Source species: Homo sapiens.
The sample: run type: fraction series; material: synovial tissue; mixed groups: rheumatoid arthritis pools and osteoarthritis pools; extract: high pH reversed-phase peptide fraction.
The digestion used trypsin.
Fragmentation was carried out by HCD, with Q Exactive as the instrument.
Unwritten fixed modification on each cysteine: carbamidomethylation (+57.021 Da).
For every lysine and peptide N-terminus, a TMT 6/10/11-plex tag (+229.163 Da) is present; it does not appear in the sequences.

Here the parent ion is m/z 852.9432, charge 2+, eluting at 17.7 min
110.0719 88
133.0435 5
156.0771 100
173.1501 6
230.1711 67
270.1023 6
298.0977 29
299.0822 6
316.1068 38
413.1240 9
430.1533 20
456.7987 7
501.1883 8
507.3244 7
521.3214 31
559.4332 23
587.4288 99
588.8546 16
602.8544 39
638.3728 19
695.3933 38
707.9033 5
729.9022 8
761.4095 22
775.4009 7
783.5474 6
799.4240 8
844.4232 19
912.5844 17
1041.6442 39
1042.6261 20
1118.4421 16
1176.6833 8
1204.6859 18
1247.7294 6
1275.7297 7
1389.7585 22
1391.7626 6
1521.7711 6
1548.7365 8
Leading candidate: KPVEEYANCH
Confidence in the match: 99%
Molecular formula: C69[13C]8H119N17[15N]2O22S
Calculated monoisotopic mass: 1703.8707 Da
Organism: Homo sapiens
Neutral mass: 1703.872 Da
Fragment annotation:
ion	m/z
y1	156.0771
y2	316.1068
y3	430.1533
y4	501.1883
y9	1118.4421
b1	587.4288
b3	783.5474
b4	912.5844
b5	1041.6442
b5^2+	521.3214
b6	1204.6859
b6^2+	602.8544
b7	1275.7297
b7^2+	638.3728
b8	1389.7585
b8^2+	695.3933
b9^2+	775.4009
y2-18	298.0977
y3-17	413.1240
a1	559.4332
p-17^2+	844.4232
immonium H	110.0719
immonium C(cam)	133.0435
intact tag	230.1711